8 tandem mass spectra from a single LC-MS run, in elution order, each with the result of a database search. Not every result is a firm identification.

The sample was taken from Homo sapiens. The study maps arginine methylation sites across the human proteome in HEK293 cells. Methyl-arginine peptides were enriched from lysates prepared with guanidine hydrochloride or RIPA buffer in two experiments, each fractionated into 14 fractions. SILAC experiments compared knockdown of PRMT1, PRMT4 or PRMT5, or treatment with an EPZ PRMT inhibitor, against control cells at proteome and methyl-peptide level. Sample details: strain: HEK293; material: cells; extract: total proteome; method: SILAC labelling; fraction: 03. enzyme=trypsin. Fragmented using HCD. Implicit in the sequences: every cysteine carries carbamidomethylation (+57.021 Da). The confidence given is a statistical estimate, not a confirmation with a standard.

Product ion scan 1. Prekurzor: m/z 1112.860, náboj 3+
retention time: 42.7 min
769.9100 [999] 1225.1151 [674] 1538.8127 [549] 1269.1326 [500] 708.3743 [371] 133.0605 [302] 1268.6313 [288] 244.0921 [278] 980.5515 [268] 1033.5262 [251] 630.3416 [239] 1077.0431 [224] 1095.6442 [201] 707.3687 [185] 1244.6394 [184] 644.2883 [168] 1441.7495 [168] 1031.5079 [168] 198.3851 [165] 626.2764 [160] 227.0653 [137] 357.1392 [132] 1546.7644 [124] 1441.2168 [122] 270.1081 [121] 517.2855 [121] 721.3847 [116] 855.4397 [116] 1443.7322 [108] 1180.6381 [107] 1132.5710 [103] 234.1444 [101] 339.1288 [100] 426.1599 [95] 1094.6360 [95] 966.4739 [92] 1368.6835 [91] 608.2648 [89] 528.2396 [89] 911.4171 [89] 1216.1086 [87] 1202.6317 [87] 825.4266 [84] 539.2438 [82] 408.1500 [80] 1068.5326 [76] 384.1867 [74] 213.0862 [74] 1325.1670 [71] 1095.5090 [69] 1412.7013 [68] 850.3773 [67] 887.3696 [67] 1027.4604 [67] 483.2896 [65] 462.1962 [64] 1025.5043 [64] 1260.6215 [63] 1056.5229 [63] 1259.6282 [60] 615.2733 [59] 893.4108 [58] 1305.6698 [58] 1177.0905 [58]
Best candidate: DQPDGSSLSPAQSPSQSQPPAASSLREPGLESK as its M+1 isotope (prob. 85%)
Cleavages seen: 12 of 32
Fragment assignments:
- 769.91: y15++
- 1225.12: y24++
- 1538.81: y15
- 1269.13: y25++ iso1
- 1268.63: y25++
- 244.09: b2
- 1033.53: y20++
- 630.34: y6
- 1077.04: y21++
- 1441.75: y14
- 1031.51: y31+++
- 227.07: b2-NH3
- 357.14: int PDGS
- 1546.76: y31++
- 270.11: int PDG
- 721.38: y14++
- 234.14: y2
- 1368.68: y27++
- 528.24: int PSQSQ
- 1216.11: y24-H2O++
- 1202.63: y11
- 825.43: y16-NH3++
- 1068.53: y21-NH3++
- 384.19: int SPAQ
- 213.09: int PD
- 1325.17: y26++
- 887.37: b9
- 1259.63: y25-H2O++

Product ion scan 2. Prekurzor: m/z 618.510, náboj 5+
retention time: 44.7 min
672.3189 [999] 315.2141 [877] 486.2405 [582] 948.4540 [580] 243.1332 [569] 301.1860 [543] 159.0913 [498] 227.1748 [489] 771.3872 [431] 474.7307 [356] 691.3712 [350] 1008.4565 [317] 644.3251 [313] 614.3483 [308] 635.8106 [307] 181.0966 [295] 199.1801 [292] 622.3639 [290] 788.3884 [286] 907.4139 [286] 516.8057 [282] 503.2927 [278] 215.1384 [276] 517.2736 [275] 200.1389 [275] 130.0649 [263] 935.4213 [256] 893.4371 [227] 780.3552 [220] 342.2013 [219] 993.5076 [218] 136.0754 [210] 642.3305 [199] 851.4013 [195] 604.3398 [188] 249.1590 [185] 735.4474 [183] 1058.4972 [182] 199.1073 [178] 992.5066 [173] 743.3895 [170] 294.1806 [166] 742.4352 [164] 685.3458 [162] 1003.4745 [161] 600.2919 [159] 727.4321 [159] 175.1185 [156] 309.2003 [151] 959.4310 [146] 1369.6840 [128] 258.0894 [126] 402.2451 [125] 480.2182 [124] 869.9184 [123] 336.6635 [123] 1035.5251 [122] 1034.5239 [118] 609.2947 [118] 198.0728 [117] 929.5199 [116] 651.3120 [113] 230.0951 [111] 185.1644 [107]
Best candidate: RNSQWVPTLPNSSHHLDAVPCSTTINR as its M+1 isotope (prob. 90%)
Cleavages seen: 11 of 26
Fragment assignments:
- 672.32: b5
- 486.24: b4
- 948.45: y8
- 159.09: immonium W
- 771.39: b6
- 474.73: y8++
- 691.37: y6
- 644.33: a5
- 503.29: y4
- 851.40: y7
- 604.34: y5
- 743.39: a6
- 1003.47: y18++
- 175.12: y1
- 402.25: y3
- 336.66: b5++

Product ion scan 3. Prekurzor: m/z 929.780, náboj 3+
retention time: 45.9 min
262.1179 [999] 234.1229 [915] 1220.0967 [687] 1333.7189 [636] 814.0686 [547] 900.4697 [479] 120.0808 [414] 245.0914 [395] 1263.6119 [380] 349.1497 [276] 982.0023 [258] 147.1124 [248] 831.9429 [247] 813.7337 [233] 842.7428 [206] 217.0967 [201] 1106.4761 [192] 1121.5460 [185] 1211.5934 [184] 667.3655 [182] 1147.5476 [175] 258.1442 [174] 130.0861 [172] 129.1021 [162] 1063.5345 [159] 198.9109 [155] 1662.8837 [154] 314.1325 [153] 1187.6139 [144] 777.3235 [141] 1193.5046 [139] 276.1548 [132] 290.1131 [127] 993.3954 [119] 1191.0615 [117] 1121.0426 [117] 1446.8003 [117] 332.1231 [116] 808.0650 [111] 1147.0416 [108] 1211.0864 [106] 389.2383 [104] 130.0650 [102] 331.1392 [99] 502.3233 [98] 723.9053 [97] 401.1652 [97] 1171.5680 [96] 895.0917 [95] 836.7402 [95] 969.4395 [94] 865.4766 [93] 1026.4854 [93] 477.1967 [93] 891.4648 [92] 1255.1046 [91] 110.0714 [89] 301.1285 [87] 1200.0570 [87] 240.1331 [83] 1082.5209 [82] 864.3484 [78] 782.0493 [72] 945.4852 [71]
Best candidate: NFSPTDYYHSEIPNTRPHEILEK (prob. 99%)
Cleavages seen: 15 of 22
Fragment assignments:
- 262.12: b2
- 234.12: a2
- 1220.10: y20++
- 1333.72: y11
- 814.07: y20+++ iso1
- 900.47: y15++
- 120.08: immonium F
- 245.09: b2-NH3
- 1263.61: y21++
- 349.15: b3
- 982.00: y16++
- 147.11: y1
- 831.94: y14++
- 813.73: y20+++
- 842.74: y21+++
- 1121.55: y18++ iso1
- 1211.59: y20-NH3++
- 667.37: y11++
- 258.14: y2-H2O
- 130.09: y1-NH3
- 129.10: y1-H2O
- 1063.53: y17++
- 1662.88: y14
- 314.13: int PTD
- 777.32: int PTDYYH
- 276.15: y2
- 1121.04: y18++
- 1446.80: y12
- 332.12: b3-NH3
- 1211.09: y20-H2O++
- 389.24: y3
- 331.14: b3-H2O
- 502.32: y4
- 723.91: y12++
- 401.17: int SPTD
- 1171.57: y19++
- 865.48: y7
- 477.20: int PTDY
- 891.46: y15-H2O++
- 1255.10: y21-NH3++
- 110.07: immonium H
- 301.13: int YH
- 1200.06: b20++

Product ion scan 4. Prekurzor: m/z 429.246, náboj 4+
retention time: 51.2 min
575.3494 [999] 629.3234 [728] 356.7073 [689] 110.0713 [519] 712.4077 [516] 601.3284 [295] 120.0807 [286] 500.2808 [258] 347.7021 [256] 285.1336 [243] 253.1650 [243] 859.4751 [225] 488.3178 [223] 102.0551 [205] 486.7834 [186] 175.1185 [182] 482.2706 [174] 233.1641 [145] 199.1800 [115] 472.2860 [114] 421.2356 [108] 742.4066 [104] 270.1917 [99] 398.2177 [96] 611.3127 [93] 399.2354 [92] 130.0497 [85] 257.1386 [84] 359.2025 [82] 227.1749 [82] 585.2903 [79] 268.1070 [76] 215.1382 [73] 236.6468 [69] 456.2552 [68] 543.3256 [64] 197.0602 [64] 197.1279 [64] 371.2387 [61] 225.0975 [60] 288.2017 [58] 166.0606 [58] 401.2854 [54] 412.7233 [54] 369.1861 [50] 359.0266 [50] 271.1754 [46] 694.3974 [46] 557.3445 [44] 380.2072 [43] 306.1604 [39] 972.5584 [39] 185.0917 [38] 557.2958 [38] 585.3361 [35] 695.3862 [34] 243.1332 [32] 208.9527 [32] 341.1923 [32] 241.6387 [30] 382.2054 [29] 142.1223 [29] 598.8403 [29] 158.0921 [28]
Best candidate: LRETEILFHSSLLR (prob. 99%)
Cleavages seen: 12 of 13
Fragment assignments:
- 575.35: y5
- 629.32: b5
- 356.71: y6++
- 110.07: immonium H
- 712.41: y6
- 601.33: a5
- 120.08: immonium F
- 500.28: b4
- 347.70: y6-H2O++
- 285.13: int FH
- 253.17: b2-NH3
- 859.48: y7
- 488.32: y4
- 102.06: immonium E
- 486.78: y8++
- 175.12: y1
- 199.18: int IL-CO
- 472.29: a4
- 421.24: y7-H2O++
- 742.41: b6
- 270.19: b2
- 398.22: int LFH
- 611.31: b5-H2O
- 399.24: b3
- 257.14: int FH-CO
- 227.17: int IL
- 215.14: int EI-CO
- 543.33: y9++
- 371.24: a3
- 225.10: int HS
- 288.20: y2
- 401.29: y3
- 271.18: y2-NH3
- 694.40: y6-H2O
- 557.34: y5-H2O
- 306.16: b5-H2O++
- 972.56: y8
- 695.39: y6-NH3
- 243.13: int EI
- 241.64: b4-H2O++
- 382.21: b3-NH3
- 598.84: y10-H2O++
- 158.09: y1-NH3

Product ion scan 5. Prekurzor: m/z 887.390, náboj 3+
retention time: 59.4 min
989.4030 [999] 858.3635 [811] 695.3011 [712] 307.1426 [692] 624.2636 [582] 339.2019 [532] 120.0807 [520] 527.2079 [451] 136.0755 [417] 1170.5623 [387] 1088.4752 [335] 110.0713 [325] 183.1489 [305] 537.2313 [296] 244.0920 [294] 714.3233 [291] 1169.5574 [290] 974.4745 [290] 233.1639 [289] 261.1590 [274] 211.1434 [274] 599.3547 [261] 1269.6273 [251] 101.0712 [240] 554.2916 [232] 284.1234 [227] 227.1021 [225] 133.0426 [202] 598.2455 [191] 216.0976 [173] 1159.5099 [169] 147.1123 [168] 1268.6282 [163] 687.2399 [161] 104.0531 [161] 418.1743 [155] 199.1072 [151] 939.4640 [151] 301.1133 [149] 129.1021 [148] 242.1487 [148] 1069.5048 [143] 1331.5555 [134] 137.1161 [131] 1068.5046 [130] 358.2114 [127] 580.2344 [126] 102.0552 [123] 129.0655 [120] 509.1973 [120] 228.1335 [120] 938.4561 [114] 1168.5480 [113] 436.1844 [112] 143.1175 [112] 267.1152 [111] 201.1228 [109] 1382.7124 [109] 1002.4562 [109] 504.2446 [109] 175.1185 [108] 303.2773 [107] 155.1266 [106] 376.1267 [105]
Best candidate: FLPLQSQCPEGAGDAVMYASTECK as its M+1 isotope (prob. 65%); FLPLQSQ(deam)CPEGAGDAVMYASTECK (prob. 25%)
Fragment assignments for the first candidate:
- 989.40: y8
- 858.36: y7
- 695.30: y6
- 307.14: y2
- 624.26: y5
- 339.20: int PLQ
- 120.08: immonium F
- 527.21: int PEGAGD
- 136.08: immonium Y
- 1088.48: y9
- 183.15: int LP-CO
- 537.23: y4
- 244.09: int AGD
- 714.32: int PLQSQC
- 974.47: b8
- 233.16: a2
- 261.16: b2
- 211.14: int LP
- 599.35: b5
- 101.07: immonium Q
- 554.29: int PLQSQ
- 284.12: int PEG
- 227.10: int PE
- 133.04: immonium C(cam)
- 216.10: int QS
- 1159.51: y10
- 147.11: y1
- 104.05: immonium M
- 418.17: y3-H2O
- 199.11: int PE-CO
- 301.11: int GAGD
- 129.10: y1-H2O
- 242.15: int LQ
- 1331.56: y12
- 358.21: b3
- 102.06: immonium E
- 129.07: int GA
- 436.18: y3
- 376.13: int SQC

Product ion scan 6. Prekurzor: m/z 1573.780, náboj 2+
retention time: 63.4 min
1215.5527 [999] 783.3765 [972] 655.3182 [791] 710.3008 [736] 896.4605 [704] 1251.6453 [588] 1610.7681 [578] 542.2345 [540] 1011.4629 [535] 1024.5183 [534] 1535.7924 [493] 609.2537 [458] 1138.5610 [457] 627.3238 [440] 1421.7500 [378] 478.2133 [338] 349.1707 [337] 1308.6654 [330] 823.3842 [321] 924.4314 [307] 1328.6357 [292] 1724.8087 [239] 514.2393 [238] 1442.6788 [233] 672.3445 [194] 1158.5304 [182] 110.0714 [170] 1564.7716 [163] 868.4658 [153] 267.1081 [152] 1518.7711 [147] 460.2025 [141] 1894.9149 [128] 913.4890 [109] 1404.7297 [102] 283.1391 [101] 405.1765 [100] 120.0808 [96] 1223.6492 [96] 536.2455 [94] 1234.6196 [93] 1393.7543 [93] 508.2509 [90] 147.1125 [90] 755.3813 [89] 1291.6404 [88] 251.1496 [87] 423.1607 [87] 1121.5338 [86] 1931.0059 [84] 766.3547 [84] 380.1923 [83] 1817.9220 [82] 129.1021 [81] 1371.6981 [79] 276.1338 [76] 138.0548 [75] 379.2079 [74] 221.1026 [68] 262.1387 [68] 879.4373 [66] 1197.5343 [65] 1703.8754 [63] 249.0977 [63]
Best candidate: FQEHLQLQNLGINPANIGFSTLTMESDK as its M+1 isotope (prob. 90%)
Cleavages seen: 25 of 27
Fragment assignments:
- 1215.55: y11
- 783.38: b6
- 655.32: b5
- 710.30: y6
- 896.46: b7
- 1251.65: b10
- 1610.77: y15
- 542.23: b4
- 1011.46: y9
- 1024.52: b8
- 1535.79: b13
- 609.25: y5
- 1138.56: b9
- 627.32: a5
- 1421.75: b12
- 478.21: y4
- 349.17: y3
- 1308.67: b11
- 823.38: y7
- 924.43: y8
- 1328.64: y12
- 1724.81: y16
- 514.24: a4
- 1442.68: y13
- 1158.53: y10
- 110.07: immonium H
- 1564.77: precursor-NH3++
- 868.47: a7
- 267.11: int EH
- 1518.77: b13-NH3
- 460.20: y4-H2O
- 1894.91: y18
- 1404.73: b12-NH3
- 283.14: int NPA
- 405.18: b3
- 120.08: immonium F
- 1223.65: a10
- 1234.62: b10-NH3
- 1393.75: a12
- 508.25: int QEHL
- 147.11: y1
- 755.38: a6
- 1291.64: b11-NH3
- 251.15: int HL
- 1121.53: b9-NH3
- 1931.01: b17
- 766.35: b6-NH3
- 380.19: int EHL
- 1817.92: b16
- 129.10: y1-H2O
- 276.13: b2
- 379.21: int HLQ
- 262.14: y2
- 879.44: b7-NH3
- 1197.53: y11-H2O
- 1703.88: b15
- 249.10: int EH-H2O

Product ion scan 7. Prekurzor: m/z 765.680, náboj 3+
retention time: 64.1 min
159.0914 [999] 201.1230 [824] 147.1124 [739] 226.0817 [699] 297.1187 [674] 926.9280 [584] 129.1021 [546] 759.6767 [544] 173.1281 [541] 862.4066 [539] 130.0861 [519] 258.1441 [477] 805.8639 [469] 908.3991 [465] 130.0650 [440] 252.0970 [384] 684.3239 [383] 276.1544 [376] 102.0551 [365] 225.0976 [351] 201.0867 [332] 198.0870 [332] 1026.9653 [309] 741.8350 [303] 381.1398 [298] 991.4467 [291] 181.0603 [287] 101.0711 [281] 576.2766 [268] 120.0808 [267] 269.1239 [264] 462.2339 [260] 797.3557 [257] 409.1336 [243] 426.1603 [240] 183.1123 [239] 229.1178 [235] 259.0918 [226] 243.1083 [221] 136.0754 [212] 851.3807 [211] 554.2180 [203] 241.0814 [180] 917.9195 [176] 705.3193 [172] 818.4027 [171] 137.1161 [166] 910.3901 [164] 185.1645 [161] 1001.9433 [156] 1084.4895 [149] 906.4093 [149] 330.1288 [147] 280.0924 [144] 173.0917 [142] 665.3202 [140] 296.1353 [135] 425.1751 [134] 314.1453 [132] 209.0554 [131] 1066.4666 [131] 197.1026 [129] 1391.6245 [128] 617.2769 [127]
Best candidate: QNAEELQDFMRDLENWEK (prob. 99%)
Cleavages seen: 13 of 17
Fragment assignments:
- 159.09: immonium W
- 201.12: int DL-CO
- 147.11: y1
- 226.08: b2-NH3
- 297.12: b3-NH3
- 926.93: y14++
- 129.10: y1-H2O
- 759.68: precursor-H2O+++
- 862.41: y13++
- 130.09: y1-NH3
- 258.14: y2-H2O
- 805.86: y12++
- 908.40: b15-H2O++
- 684.32: y10++
- 276.15: y2
- 102.06: immonium E
- 225.10: b2-H2O
- 201.09: int AE
- 1026.97: y16++
- 741.84: y11++
- 991.45: y15++
- 101.07: a1
- 576.28: y4
- 120.08: immonium F
- 462.23: y3
- 797.36: y12-NH3++
- 426.16: b4-NH3
- 229.12: int DL
- 259.09: int EE
- 243.11: b2
- 851.38: b14-H2O++
- 554.22: b5-H2O
- 241.08: int EE-H2O
- 917.92: y14-H2O++
- 705.32: y5
- 818.40: y6
- 910.39: b8-H2O
- 330.13: int AEE
- 173.09: int AE-CO
- 296.14: b3-H2O
- 425.18: b4-H2O
- 314.15: b3

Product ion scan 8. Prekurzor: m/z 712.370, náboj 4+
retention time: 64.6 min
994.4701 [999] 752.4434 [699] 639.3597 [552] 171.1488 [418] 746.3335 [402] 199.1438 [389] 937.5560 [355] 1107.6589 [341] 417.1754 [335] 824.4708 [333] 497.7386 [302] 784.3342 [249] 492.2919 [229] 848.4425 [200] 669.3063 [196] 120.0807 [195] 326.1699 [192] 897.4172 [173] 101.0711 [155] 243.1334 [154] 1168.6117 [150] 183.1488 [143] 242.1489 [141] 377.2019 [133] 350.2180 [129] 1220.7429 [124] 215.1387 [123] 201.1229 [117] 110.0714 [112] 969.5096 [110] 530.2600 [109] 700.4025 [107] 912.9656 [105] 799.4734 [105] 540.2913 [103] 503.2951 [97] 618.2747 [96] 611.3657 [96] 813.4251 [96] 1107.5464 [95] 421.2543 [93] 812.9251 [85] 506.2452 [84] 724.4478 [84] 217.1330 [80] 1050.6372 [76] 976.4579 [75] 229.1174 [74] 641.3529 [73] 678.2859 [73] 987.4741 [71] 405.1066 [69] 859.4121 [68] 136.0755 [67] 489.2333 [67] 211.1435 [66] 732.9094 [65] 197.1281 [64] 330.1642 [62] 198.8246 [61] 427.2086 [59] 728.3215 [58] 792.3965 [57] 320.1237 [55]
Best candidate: VLHAAFIPFGDITDIQIPLDYETEK as its M+1 isotope (prob. 90%)
Cleavages seen: 14 of 24
Fragment assignments:
- 994.47: y8
- 752.44: b7
- 639.36: b6
- 417.18: int PFGD
- 497.74: y8++
- 784.33: y6
- 492.29: b5
- 669.31: y5
- 120.08: immonium F
- 326.17: int PLD
- 897.42: y7
- 101.07: immonium Q
- 1168.61: b11
- 183.15: int IP-CO
- 242.15: int IQ
- 377.20: y3
- 350.22: b3
- 215.14: int IT
- 201.12: int DI-CO
- 110.07: immonium H
- 530.26: int PFGDI
- 618.27: int PLDYE
- 611.37: a6
- 1107.55: y9
- 421.25: b4
- 506.25: y4
- 724.45: a7
- 976.46: y8-H2O
- 229.12: int DI
- 641.35: b12++
- 136.08: immonium Y
- 489.23: int PLDY
- 211.14: int IP
- 197.13: int IT-H2O
- 330.16: int DIT
- 427.21: int HAAF
- 320.12: int FGD
Likely co-fragmented peptide: VVIEACDELGIILAHTNLR (3+), giving b2 199.14, y4 503.30, y7 824.47, y8 937.56, y9 1050.64, y10 1107.66, y11 1220.74